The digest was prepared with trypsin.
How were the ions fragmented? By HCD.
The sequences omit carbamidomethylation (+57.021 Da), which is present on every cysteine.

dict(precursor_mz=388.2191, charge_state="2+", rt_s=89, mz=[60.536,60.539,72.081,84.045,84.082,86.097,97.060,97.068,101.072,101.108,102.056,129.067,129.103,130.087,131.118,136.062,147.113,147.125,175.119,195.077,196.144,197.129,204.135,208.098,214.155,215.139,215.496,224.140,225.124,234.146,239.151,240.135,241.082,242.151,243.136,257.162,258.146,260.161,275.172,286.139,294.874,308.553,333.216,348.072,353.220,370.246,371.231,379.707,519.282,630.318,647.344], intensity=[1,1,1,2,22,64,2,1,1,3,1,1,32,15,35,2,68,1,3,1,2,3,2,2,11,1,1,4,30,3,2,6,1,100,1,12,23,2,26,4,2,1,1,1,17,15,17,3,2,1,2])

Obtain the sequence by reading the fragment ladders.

Converting the precursor at m/z 388.2191 (2+) to neutral mass gives 774.424 Da.

y series, read from the C-terminus, starting from water plus a proton (19.018):
y1 147.113: +128.095 = K
y2 234.146: +87.033 = S
y3 333.216: +99.070 = V
y ion 519.282: +186.066 = a gap, perhaps W, or A + D, or E + G
y ion 647.344: +128.062 = Q
The gap from the last y ion to the whole peptide (MH+) is 128.09, which corresponds to K

Reading, N- to C-terminus: KQ<gap 186.066>VSK (unresolved stretches are given as masses).

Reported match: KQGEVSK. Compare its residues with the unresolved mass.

Gap 186.066 -> GE (186.064)
Peptide mass: 774.424 Da (calculated).

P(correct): 95%
Ions assigned:
72.081 imm. V
84.045 imm. E-H2O
84.082 imm. K-NH3
101.072 imm. Q
101.108 a1
102.056 imm. E
129.103 y1-H2O
130.087 y1-NH3
147.113 y1
234.146 y2
239.151 b2-H2O
240.135 b2-NH3
257.162 b2
333.216 y3
379.707 precursor-NH3²⁺
519.282 y5
630.318 y6-NH3
647.344 y6